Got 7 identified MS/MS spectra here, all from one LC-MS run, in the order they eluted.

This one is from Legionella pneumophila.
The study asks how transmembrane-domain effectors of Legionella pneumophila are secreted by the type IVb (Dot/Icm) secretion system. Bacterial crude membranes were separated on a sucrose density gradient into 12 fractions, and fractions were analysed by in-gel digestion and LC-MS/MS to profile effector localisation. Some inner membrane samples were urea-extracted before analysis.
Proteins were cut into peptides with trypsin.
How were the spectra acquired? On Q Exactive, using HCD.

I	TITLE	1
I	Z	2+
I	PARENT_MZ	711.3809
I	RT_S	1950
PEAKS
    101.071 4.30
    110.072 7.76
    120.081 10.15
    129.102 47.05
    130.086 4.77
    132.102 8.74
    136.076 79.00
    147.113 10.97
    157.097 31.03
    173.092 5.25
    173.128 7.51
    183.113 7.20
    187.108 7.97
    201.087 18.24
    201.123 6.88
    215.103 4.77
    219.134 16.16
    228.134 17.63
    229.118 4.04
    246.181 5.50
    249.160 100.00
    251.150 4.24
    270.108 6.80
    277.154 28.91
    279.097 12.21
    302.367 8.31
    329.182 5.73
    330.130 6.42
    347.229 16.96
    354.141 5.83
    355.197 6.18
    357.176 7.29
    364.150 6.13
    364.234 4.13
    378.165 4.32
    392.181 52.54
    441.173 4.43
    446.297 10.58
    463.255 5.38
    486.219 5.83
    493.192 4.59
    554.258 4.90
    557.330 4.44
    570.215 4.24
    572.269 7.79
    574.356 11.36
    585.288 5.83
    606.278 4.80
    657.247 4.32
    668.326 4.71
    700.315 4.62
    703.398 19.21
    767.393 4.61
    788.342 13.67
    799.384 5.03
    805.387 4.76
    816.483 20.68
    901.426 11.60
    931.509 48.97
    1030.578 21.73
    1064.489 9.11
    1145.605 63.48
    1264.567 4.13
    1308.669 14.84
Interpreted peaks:
- y1 +K, 147.113
- y2 +V, 246.181
- y3 +T, 347.229
- y4 +V, 446.297
- y5 +Q, 574.356
- y6 +E, 703.398
- y7 +L, 816.483
- y8 +D, 931.509
- y9 +V, 1030.578
- y10 +D, 1145.605
- y11 +Y, 1308.669
- b2 +IY, 277.154
- b3 +D, 392.181
- b5 +VD, 606.278
- y1-18, 129.102
- y1-17, 130.086
- y5-17, 557.330
- a2, 249.160
- internal VT-28, 173.128
- internal VT-18, 183.113
- internal DV-28, 187.108
- internal VT, 201.123
- internal DV, 215.103
- internal QV, 228.134
- internal DL, 229.118
- internal YD, 279.097
- internal QVT, 329.182
- internal DVD, 330.130
- internal EQV, 357.176
- internal YDV, 378.165
- internal DLEQ, 486.219
- internal YDVD, 493.192
- imm(Q), 101.071
- imm(Y), 136.076
Peptide candidates:
#1 IYDVDLEQVTVK 0.99
Bond coverage: 11 of 11; Measured neutral mass: 1420.747 Da; Specificity: one end was not made by the enzyme

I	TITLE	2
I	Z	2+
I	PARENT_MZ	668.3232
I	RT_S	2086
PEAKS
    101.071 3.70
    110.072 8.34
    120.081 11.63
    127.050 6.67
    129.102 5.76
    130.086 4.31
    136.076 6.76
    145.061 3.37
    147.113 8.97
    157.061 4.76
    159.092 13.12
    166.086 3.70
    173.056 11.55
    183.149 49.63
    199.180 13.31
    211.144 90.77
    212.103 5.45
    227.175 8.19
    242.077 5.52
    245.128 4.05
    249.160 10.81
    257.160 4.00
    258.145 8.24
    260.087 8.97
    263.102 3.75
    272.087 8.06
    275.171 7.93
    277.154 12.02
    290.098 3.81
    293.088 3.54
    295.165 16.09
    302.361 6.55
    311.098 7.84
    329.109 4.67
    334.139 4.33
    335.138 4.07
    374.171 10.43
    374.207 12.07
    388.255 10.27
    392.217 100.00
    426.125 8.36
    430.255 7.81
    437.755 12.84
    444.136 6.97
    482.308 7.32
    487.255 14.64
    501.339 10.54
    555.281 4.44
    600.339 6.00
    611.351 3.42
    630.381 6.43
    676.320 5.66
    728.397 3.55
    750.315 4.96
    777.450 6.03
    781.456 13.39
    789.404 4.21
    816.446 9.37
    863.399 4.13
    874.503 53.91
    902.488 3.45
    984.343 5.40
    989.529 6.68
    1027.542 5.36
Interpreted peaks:
- y1 +K, 147.113
- y2 +Q, 275.171
- y3 +I, 388.255
- y4 +L, 501.339
- y5 +E, 630.381
- y6 +F, 777.450
- y7 +P, 874.503
- y7(2+), 437.755
- y8 +N[Deamidated], 989.529
- b2 +GD, 173.056
- b3 +S, 260.087
- y1-18, 129.102
- y1-17, 130.086
- y2-18, 257.160
- y2-17, 258.145
- b3-18, 242.077
- b4-18, 329.109
- b5-18, 444.136
- a2, 145.061
- internal DSS-18, 272.087
- internal DSS, 290.098
- internal PFE, 374.171
- internal PFEL, 487.255
- internal PFELI, 600.339
- internal PFELIQ, 728.397
- imm(Q), 101.071
- imm(F), 120.081
Peptide candidates:
#1 GDSSN[Deamidated]PFELIQK 0.99
Bond coverage: 10 of 11; Measured neutral mass: 1334.632 Da

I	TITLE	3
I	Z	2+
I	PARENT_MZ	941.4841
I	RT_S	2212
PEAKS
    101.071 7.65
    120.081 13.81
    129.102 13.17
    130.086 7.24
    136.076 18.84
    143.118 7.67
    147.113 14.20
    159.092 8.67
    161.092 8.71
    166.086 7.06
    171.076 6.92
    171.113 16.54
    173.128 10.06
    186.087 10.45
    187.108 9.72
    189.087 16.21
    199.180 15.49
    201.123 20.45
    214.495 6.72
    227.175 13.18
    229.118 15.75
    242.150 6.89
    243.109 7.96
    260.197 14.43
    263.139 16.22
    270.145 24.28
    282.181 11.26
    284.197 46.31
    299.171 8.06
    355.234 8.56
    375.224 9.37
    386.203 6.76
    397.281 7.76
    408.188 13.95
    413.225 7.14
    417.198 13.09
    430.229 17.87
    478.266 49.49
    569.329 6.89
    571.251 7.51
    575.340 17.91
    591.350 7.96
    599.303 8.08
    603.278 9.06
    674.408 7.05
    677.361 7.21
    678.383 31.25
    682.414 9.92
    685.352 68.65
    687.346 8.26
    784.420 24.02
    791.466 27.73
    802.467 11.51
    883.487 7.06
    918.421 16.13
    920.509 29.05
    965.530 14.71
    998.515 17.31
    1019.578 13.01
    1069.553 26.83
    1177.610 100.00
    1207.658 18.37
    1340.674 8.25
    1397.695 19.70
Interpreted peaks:
- y1 +K, 147.113
- y2 +I, 260.197
- y3 +D, 375.224
- y5 +TV, 575.340
- y6 +V, 674.408
- y8 +GA, 802.467
- y9 +Y, 965.530
- y11 +PD, 1177.610
- y12 +Y, 1340.674
- y13 +G, 1397.695
- b2 +VS, 187.108
- y1-18, 129.102
- y1-17, 130.086
- b3-18, 282.181
- b7-18, 687.346
- internal GQG, 243.109
- internal LGQ, 299.171
- internal SLGQ, 386.203
- internal PDYGAV, 603.278
- imm(Q), 101.071
- imm(Y), 136.076
Peptide candidates:
#1 VSLGQGYPDYGAVTVDIK 0.99
Bond coverage: 11 of 17; Measured neutral mass: 1880.954 Da; Specificity: one end was not made by the enzyme

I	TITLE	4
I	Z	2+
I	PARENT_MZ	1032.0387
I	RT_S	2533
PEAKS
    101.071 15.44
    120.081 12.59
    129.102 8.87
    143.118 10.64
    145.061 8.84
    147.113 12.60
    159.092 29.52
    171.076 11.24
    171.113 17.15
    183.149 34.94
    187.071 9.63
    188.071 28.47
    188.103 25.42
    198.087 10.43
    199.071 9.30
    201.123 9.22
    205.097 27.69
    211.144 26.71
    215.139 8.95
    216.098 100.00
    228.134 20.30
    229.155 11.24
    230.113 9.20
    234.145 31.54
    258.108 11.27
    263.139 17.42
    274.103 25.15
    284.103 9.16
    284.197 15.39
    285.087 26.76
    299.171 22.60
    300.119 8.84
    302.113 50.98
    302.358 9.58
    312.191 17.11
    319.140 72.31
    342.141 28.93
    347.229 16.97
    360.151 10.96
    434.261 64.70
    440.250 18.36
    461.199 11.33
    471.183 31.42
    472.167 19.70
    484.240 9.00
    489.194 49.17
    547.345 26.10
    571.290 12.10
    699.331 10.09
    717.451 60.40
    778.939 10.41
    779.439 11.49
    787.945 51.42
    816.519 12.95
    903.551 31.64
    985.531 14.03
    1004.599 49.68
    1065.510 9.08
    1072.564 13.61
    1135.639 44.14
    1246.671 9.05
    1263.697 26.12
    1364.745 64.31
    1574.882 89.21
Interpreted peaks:
- y1 +K, 147.113
- y2 +S, 234.145
- y3 +L, 347.229
- y4 +S, 434.261
- y5 +I, 547.345
- y7 +GL, 717.451
- y8 +V, 816.519
- y9 +S, 903.551
- y10 +T, 1004.599
- y11 +M, 1135.639
- y12 +Q, 1263.697
- y13 +T, 1364.745
- y15 +PI, 1574.882
- y15(2+), 787.945
- b2 +NT, 216.098
- b4 +SG, 360.151
- b5 +E, 489.194
- b7 +PI, 699.331
- y1-18, 129.102
- y12-17, 1246.671
- y15-18(2+), 778.939
- b2-18, 198.087
- b2-17, 199.071
- b4-18, 342.141
- b5-18, 471.183
- b5-17, 472.167
- a2, 188.103
- a5, 461.199
- internal GL-28, 143.118
- internal SG, 145.061
- internal GL, 171.113
- internal PI-28, 183.149
- internal GE, 187.071
- internal IS, 201.123
- internal PI, 211.144
- internal IT, 215.139
- internal TQ, 230.113
- internal SGE, 274.103
- internal GLI, 284.197
- internal PIT, 312.191
- internal PITQ, 440.250
- internal PITQM, 571.290
- imm(Q), 101.071
- y15-18(2+)+i, 779.439
Peptide candidates:
#1 NTSGEPITQMTSVGLISLSK 0.99
Bond coverage: 15 of 19; Measured neutral mass: 2062.063 Da; Specificity: one end was not made by the enzyme

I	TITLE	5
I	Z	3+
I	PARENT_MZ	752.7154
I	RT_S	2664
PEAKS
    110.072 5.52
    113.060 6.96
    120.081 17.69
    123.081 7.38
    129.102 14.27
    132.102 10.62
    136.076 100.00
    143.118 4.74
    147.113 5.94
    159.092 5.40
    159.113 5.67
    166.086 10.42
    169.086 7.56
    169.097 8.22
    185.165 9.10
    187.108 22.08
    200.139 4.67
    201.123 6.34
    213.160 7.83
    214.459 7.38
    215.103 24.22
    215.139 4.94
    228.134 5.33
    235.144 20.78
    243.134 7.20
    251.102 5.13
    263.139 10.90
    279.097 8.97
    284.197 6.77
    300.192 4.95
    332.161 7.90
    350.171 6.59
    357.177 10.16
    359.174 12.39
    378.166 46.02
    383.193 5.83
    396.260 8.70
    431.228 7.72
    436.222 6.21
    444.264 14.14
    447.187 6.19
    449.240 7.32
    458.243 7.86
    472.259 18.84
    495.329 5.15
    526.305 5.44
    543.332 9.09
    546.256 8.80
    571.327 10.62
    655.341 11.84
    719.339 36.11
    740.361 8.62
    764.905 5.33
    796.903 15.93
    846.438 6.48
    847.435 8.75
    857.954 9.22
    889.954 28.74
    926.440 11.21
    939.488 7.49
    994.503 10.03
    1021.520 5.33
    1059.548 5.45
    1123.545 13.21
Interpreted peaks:
- y1 +K, 147.113
- y4 +AM[Oxidation]A, 436.222
- y7 +PGE, 719.339
- y8 +K, 847.435
- y9 +F, 994.503
- y10 +E, 1123.545
- y13(2+) +ENI, 740.361
- y14(2+) +L, 796.903
- y15(2+) +V, 846.438
- y16(2+) +S, 889.954
- y17(2+) +V, 939.488
- b2 +VD, 215.103
- b3 +Y, 378.166
- y1-18, 129.102
- y2-18, 200.139
- y2-17, 201.123
- y7-64, 655.341
- y10-64, 1059.548
- y14-64(2+), 764.905
- y16-64(2+), 857.954
- b5-18, 546.256
- a2, 187.108
- a3, 350.171
- internal VL-28, 185.165
- internal VL, 213.160
- internal LE-28, 215.139
- internal NI, 228.134
- internal YV-28, 235.144
- internal LE, 243.134
- internal DY-28, 251.102
- internal YV, 263.139
- internal DY, 279.097
- internal SVL, 300.192
- internal LEN, 357.177
- internal YVSV, 449.240
- imm(F), 120.081
- imm(Y), 136.076
Peptide candidates:
#1 VDYVSVLENIEFKPGEAM[Oxidation]AK isolated at M+1 0.99
Bond coverage: 12 of 19; Measured neutral mass: 2255.124 Da (M+1 peak)

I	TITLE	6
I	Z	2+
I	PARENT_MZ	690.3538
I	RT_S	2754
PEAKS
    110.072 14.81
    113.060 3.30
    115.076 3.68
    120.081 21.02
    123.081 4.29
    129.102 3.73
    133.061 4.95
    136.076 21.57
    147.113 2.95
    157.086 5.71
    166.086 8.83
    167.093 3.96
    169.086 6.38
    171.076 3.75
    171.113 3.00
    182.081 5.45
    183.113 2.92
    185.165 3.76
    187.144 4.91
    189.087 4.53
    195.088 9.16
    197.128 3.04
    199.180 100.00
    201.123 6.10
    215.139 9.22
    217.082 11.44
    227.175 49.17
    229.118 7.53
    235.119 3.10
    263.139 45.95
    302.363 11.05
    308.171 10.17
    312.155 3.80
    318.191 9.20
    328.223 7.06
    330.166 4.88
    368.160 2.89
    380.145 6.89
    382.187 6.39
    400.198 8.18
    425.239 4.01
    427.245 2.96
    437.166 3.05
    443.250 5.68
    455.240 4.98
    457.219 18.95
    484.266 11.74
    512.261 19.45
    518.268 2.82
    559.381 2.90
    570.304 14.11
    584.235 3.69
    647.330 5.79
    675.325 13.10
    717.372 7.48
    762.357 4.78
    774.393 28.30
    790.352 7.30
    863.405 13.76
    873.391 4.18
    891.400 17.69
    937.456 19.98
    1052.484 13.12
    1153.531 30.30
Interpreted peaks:
- y1 +F, 166.086
- y2 +P, 263.139
- y3 +H, 400.198
- y4 +G, 457.219
- y5 +I, 570.304
- y6 +F, 717.372
- y7 +G, 774.393
- y8 +Y, 937.456
- y9 +D, 1052.484
- y10 +T, 1153.531
- b2 +LL, 227.175
- b3 +T, 328.223
- b4 +D, 443.250
- y3-18, 382.187
- b4-18, 425.239
- a2, 199.180
- internal GH-28, 167.093
- internal IG, 171.113
- internal LT-28, 187.144
- internal TD-28, 189.087
- internal GH, 195.088
- internal LT-18, 197.128
- internal LT, 215.139
- internal TD, 217.082
- internal HP, 235.119
- internal IGH, 308.171
- internal LTD-18, 312.155
- internal LTD, 330.166
- internal YGF, 368.160
- internal TDY, 380.145
- internal TDYG, 437.166
- internal FIGH, 455.240
- imm(H), 110.072
- imm(F), 120.081
- imm(Y), 136.076
Peptide candidates:
#1 LLTDYGFIGHPF 0.99
Bond coverage: 10 of 11; Measured neutral mass: 1378.693 Da; Specificity: one end was not made by the enzyme

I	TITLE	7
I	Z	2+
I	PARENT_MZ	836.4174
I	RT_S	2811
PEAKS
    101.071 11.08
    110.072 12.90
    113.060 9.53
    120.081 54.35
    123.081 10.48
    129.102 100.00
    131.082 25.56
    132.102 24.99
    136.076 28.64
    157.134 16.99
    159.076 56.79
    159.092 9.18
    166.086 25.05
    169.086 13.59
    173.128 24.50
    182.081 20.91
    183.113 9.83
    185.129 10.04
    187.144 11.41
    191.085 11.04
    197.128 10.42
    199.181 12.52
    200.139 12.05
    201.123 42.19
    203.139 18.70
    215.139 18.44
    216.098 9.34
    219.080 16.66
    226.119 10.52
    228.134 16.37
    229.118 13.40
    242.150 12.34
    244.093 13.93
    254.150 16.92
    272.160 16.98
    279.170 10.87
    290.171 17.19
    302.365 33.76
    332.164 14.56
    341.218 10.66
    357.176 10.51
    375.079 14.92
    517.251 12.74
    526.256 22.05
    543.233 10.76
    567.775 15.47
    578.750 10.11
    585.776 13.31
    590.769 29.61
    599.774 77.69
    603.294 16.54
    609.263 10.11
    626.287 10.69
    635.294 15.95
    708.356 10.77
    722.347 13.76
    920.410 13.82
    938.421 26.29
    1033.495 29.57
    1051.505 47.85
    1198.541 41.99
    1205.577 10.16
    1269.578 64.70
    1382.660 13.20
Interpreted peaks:
- y1 +L, 132.102
- y2 +A, 203.139
- y3 +S, 290.171
- b2 +DI, 229.118
- b3 +Q, 357.176
- b5 +DH, 609.263
- b6 +L, 722.347
- b8 +DT, 938.421
- b9 +L, 1051.505
- b9(2+), 526.256
- b10 +M[Oxidation], 1198.541
- b10(2+), 599.774
- b11 +A, 1269.578
- b11(2+), 635.294
- b12 +I, 1382.660
- y2-18, 185.129
- y3-18, 272.160
- b8-18, 920.410
- b9-18, 1033.495
- b9-18(2+), 517.251
- b10-18(2+), 590.769
- b11-64, 1205.577
- b11-18(2+), 626.287
- a2, 201.123
- internal SA-28, 131.082
- internal SA, 159.076
- internal TL-28, 187.144
- internal M[Oxidation]A-28, 191.085
- internal TL-18, 197.128
- internal TL, 215.139
- internal QD-28, 216.098
- internal M[Oxidation]A, 219.080
- internal IQ, 242.150
- internal QD, 244.093
- internal LM[Oxidation]A, 332.164
- imm(Q), 101.071
- imm(H), 110.072
Peptide candidates:
#1 DIQDHLDTLM[Oxidation]AISAL 0.99
Bond coverage: 11 of 14; Measured neutral mass: 1670.820 Da; Specificity: one end was not made by the enzyme